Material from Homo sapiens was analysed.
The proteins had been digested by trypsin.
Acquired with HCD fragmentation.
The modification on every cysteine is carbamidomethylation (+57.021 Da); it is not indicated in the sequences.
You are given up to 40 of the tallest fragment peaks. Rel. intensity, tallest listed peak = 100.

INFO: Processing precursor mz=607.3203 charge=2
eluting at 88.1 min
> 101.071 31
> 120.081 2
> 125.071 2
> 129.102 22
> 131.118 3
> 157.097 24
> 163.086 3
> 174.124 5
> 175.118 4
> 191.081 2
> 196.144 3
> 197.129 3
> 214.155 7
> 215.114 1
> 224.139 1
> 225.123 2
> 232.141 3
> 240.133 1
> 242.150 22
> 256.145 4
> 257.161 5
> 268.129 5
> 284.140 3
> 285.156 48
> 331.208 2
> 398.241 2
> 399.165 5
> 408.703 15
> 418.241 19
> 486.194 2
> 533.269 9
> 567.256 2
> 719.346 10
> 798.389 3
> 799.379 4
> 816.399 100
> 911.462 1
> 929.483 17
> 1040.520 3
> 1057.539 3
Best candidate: [+43.0058]-IQLPWDSVGR (prob. 99%)
Modifications: carbamylation on the N-terminus
Error: +0.8 ppm
Explained intensity: 92%
Protein: Hydroxymethylglutaryl-CoA synthase, mitochondrial (HMGCS2, P54868)
Residues: 117-126
Precursor neutral mass: 1212.626 Da
Ions assigned:
> 101.071 31 Imm-Q
> 120.081 2 ?
> 125.071 2 ?
> 129.102 22 a1
> 131.118 3 ?
> 157.097 24 b1
> 163.086 3 ?
> 174.124 5 ?
> 175.118 4 y1
> 191.081 2 ?
> 196.144 3 ?
> 197.129 3 ?
> 214.155 7 internal QL-CO
> 215.114 1 y2-NH3
> 224.139 1 ?
> 225.123 2 ?
> 232.141 3 y2
> 240.133 1 ?
> 242.150 22 internal QL
> 256.145 4 internal PW-CO
> 257.161 5 a2
> 268.129 5 b2-NH3
> 284.140 3 internal PW
> 285.156 48 b2
> 331.208 2 y3
> 398.241 2 b3
> 399.165 5 internal PWD
> 408.703 15 y7^2
> 418.241 19 y4
> 486.194 2 ?
> 533.269 9 y5
> 567.256 2 ?
> 719.346 10 y6
> 798.389 3 y7-H2O
> 799.379 4 y7-NH3
> 816.399 100 y7
> 911.462 1 ?
> 929.483 17 y8
> 1040.520 3 y9-NH3
> 1057.539 3 y9